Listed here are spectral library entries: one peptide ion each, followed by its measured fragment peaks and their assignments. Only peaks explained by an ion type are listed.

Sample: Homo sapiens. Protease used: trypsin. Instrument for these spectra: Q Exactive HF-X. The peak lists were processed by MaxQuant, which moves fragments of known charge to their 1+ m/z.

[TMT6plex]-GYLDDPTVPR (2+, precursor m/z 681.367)
112.087/29 immonium R-17
136.076/29 immonium Y
158.093/41 y1-17
171.113/19 PT-28 internal
175.119/95 y1
181.098/59 PT-18 internal
199.108/32 PT internal
230.171/270 intact tag
255.146/341 y2-17
259.198/27 a1
272.173/184 y2
280.166/40 PTV-18 internal
287.193/97 b1
298.177/19 PTV internal
354.214/28 y3-17
371.241/24 y3
422.261/78 a2
450.256/119 b2
551.332/61 y5-18
552.313/28 y5-17
563.341/54 b3
569.343/1000 y5
678.368/218 b4
684.370/51 y6
793.396/524 b5
973.487/39 b7-18
991.497/49 b7
1361.728/141 prec
Certainty: 0.99

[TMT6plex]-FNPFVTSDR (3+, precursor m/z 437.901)
112.087/19 immonium R-17
120.081/36 immonium F
158.093/54 y1-17
173.129/18 VT-28 internal
175.119/236 y1
201.124/15 VT internal
203.067/16 SD internal
230.171/154 intact tag
273.120/58 y2-17
290.147/16 y2
349.244/44 a1
360.152/44 y3-17
377.179/54 y3
377.239/183 b1
460.216/13 y4-18
461.200/24 y4-17
463.287/116 a2
478.226/239 y4
491.283/1000 b2
559.285/22 y5-18
577.295/238 y5
588.336/27 b3
707.410/44 a4
718.379/14 b4-17
724.364/26 y6
735.405/36 b4
Certainty: 0.99

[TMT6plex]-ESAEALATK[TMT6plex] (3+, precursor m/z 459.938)
102.055/150 immonium E
157.134/83 AL-28 internal
185.129/56 AL internal
230.171/749 intact tag
331.219/82 a1
359.214/325 b1
376.277/532 y1
446.247/135 b2
477.325/492 y2
489.288/64 a3
517.283/314 b3
530.352/206 y3-18
548.362/425 y3
618.331/177 a4
646.327/1000 b4
689.369/116 a5
717.364/639 b5
Certainty: 0.99